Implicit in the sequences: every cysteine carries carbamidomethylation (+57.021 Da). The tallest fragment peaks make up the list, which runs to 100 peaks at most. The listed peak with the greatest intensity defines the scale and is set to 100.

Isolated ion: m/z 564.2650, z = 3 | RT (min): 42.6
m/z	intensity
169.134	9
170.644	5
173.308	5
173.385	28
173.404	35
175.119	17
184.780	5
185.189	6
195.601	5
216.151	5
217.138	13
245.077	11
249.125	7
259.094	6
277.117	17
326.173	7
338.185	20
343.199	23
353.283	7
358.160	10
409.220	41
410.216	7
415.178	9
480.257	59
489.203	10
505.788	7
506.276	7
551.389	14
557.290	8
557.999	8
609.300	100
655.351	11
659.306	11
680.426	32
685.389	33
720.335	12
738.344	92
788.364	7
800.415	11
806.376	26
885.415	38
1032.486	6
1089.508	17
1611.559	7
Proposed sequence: LMDELGFFEEAAYR (99%)
Modified residues: none; Molecular formula: C77H111N17O24S; Theoretical neutral mass: 1689.7709 Da; Explained intensity: 64%; Backbone bonds with an ion: 10 of 13; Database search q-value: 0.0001; Protein: DUF885 domain-containing protein (FEAC_05090, A0A0D8FX93); Taxon: Ferrimicrobium acidiphilum
Ion assignments: 175.119 y1 | 217.138 a2 | 245.077 internal-DE | 249.125 internal-FE-CO | 259.094 internal-EE | 277.117 internal-FE | 338.185 y2 | 358.160 internal-DEL | 409.220 y3 | 480.257 y4 | 489.203 b4 | 609.300 y5 | 659.306 b6 | 720.335 y6-H2O | 738.344 y6 | 788.364 b7-H2O | 806.376 b7 | 885.415 y7 | 1032.486 y8 | 1089.508 y9

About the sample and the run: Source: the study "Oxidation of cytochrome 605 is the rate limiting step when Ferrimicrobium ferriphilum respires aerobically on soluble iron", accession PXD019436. The sample was prepared from Ferrimicrobium acidiphilum DSM 19497. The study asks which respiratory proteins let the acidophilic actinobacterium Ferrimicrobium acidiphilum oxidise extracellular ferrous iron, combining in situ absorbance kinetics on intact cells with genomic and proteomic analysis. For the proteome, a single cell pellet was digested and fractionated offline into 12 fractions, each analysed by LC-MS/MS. Recorded for this sample: run type: fraction series; strain: DSM 19497; material: cells; fraction: basic reverse phase fraction 10. Digestion enzyme: trypsin. Setup: Orbitrap Fusion, HCD.